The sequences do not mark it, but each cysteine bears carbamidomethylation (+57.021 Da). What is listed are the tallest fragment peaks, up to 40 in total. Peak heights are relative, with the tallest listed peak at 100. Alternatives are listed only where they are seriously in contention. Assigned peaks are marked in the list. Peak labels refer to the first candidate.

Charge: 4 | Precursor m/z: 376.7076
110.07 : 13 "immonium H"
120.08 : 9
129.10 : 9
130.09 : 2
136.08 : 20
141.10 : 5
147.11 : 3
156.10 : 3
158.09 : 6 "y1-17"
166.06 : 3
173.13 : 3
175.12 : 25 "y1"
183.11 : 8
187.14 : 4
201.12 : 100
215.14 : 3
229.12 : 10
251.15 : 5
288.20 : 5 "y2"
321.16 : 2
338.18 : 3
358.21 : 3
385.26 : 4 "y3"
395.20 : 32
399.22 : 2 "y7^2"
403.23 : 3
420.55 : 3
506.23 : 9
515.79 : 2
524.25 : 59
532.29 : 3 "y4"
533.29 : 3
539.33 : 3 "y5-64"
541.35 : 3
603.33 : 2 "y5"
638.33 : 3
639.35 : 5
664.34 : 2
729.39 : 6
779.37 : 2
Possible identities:
- LLHTLEGHAM[+15.9949]PIR (prob. 0.99)
Mods: oxidation on M10 | Elemental formula: C66H110N20O18S | Share of listed intensity explained: 16% | Backbone bonds with an ion: 6 of 12 | Source protein: Superkiller complex protein 8 (SKIC8, Q9GZS3) | Organism: Homo sapiens | Precursor neutral mass: 1502.801 Da

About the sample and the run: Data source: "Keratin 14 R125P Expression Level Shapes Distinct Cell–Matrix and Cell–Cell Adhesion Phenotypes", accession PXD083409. The origin of the sample is Homo sapiens. The sample: material: integrin adhesion complexes from keratinocytes; time: 72 h culture; extract: DTBP-crosslinked integrin adhesion complex isolation, in-gel trypsin digestion. Digestion enzyme: trypsin. The measurements were made on Q Exactive HF.